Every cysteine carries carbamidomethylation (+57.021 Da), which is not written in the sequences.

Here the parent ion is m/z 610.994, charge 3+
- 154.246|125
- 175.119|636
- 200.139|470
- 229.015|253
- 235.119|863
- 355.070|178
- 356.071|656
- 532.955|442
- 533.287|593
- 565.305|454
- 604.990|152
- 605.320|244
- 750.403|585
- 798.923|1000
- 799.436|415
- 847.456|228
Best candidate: HPPPIVQDRPSAVFDR (prob. 90%)
Elemental formula: C82H127N25O23
Theoretical neutral mass: 1829.9537 Da
Share of listed intensity explained: 71%
Bonds covered: 4 of 15
Source protein: Rho GTPase-activating protein syd-1 (syd-1, Q86NH1)
Position in protein: 569-584
Precursor neutral mass: 1829.960 Da
Assigned peaks: 175.119: y1, 235.119: b2, 532.955: y14+++, 533.287: y14+++ isotope, 565.305: y15+++, 604.990: precursor-H2O+++, 605.320: precursor-NH3+++, 750.403: y13++, 798.923: y14++, 847.456: y15++

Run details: Organism(s): Caenorhabditis elegans. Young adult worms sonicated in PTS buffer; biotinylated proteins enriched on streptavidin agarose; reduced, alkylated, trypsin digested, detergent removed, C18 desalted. Sample conditions: material: whole animals, neuronal proteins labelled by TurboID; genotype: pkc-1(nj3) loss of function; pan-neuronal TurboID; time: young adult; extract: streptavidin-enriched proteins, total peptides. The protease here was trypsin. Fragmentation was carried out by HCD, with Q Exactive HF as the instrument.